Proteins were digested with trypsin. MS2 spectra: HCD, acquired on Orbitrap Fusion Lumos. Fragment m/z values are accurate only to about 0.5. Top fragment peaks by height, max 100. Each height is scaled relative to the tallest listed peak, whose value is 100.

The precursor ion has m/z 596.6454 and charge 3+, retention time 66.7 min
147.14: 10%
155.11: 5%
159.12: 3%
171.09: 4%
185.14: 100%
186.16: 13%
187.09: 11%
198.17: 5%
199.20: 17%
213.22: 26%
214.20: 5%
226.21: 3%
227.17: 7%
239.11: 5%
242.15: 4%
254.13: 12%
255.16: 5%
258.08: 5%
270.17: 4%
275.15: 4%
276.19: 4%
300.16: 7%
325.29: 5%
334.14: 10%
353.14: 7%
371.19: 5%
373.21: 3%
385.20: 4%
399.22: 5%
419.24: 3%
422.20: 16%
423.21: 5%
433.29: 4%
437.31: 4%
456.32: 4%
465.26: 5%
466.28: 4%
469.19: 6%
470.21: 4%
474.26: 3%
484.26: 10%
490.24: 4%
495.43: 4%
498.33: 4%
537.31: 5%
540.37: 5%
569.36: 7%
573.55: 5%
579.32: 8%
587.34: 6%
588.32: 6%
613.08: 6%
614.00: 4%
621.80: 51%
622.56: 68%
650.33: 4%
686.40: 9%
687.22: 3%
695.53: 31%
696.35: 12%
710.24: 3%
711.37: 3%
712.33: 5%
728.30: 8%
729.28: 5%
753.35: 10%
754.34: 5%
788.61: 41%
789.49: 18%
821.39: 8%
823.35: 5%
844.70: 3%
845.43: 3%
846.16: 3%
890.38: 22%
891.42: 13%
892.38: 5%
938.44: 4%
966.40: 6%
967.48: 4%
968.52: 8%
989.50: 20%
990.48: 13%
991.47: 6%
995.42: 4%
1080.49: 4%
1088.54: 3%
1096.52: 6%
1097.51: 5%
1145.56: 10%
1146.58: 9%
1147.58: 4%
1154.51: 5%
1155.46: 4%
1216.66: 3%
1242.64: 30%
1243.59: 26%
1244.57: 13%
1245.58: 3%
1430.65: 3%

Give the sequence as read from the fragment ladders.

The precursor's neutral mass is 1786.914 Da, given m/z 596.6454 and charge 3+.

Take water plus a proton (19.018) as the start and read the y series from the C-terminus:
y1 147.14: +128.12 = K/Q
y2 275.15: +128.01 = K/Q
y3 422.20: +147.05 = F
y4 537.31: +115.11 = D
y5 650.33: +113.02 = L/I
y6 753.35: +103.02 = C
y7 890.38: +137.03 = H
y8 989.50: +99.12 = V
y9 1088.54: +99.04 = V
y10 1145.56: +57.02 = G
y11 1242.64: +97.08 = P
Last y ion to whole peptide (MH+): 545.28 = residues left unassigned

b-ion series, N-terminus onward, starting at 1.007 (a proton):
b2 213.22: +212.21 = a gap, perhaps D + P, or L/I + V
b3 270.17: +56.95 = G
b4 399.22: +129.05 = E

Joining the ladders at b 399.22 and y 1242.64: 147.07 = F

These steps get as far as (212.21 Da)GEFPGVVHCLDF(K/Q)(K/Q), leaving the gaps open. Leu and Ile weigh the same, so both are written L.

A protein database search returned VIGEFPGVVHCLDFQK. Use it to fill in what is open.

VI weighs 212.152, for the gap of 212.21.
The whole peptide comes to 1786.908 Da, against 1786.914 measured.

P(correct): 99%
Matched peaks: 147.14 -> y(1), 185.14 -> a(2), 213.22 -> b(2), 242.15 -> a(3), 270.17 -> b(3), 275.15 -> y(2), 399.22 -> b(4), 422.20 -> y(3), 423.21 -> y(3) iso1, 495.43 -> y(8)(2+), 537.31 -> y(4), 621.80 -> y(11)(2+), 650.33 -> y(5), 686.40 -> y(12)-H2O(2+), 695.53 -> y(12)(2+), 753.35 -> y(6), 754.34 -> y(6) iso1, 788.61 -> y(14)(2+), 821.39 -> b(15)(2+), 890.38 -> y(7), 891.42 -> y(7) iso1, 989.50 -> y(8), 990.48 -> y(8) iso1, 1088.54 -> y(9), 1145.56 -> y(10), 1146.58 -> y(10) iso1, 1242.64 -> y(11), 1243.59 -> y(11) iso1